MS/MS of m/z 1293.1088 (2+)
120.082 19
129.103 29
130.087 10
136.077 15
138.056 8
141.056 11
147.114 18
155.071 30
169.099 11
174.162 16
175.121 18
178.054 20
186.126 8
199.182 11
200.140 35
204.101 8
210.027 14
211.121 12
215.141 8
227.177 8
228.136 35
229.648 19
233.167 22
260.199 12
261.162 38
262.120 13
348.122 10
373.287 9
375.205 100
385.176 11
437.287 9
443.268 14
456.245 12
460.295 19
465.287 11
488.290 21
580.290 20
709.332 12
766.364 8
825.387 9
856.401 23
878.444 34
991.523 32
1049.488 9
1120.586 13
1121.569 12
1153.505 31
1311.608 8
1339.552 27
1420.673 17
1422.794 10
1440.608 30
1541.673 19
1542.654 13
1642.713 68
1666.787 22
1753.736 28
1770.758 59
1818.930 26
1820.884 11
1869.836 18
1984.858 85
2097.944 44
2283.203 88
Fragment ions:
120.082	F immonium
136.077	Y immonium
175.121	y1
199.182	internal IL-CO
200.140	internal NI-CO
227.177	internal IL
228.136	internal NI
233.167	a2
261.162	b2
262.120	internal FN
375.205	b3
460.295	a4
488.290	b4
580.290	y4
709.332	y5
856.401	y6
1049.488	y17^2+
1153.505	y8
1339.552	y10
1440.608	y11
1541.673	y12
1642.713	y13
1753.736	y14-NH3
1770.758	y14
1869.836	y15
1984.858	y16
2097.944	y17
Possible sequences:
* LFNILDVQTTTGEC(cam)HFENYQR (0.99)
Mods: carbamidomethylation on C14
Calculated monoisotopic mass: 2584.2016 Da
Backbone bonds with an ion: 15 of 20
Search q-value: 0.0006
Source protein: Integrin alpha-4 (ITGA4, P13612)
Location: 839-859
Taxon: Homo sapiens
Neutral mass: 2584.203 Da
Order taken from the database: L1-F2, G12-E13, C14-H15, N18-Q20

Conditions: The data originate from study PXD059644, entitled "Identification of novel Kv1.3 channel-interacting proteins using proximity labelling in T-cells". The biological source of the sample is Homo sapiens. The sample: strain: Jurkat clone E6-1; material: cells; medium: RPMI-1640 with 10% FBS. Proteins were subjected to digestion with trypsin. Run on Q Exactive. The peak lists were processed by MaxQuant, which moves fragments of known charge to their 1+ m/z.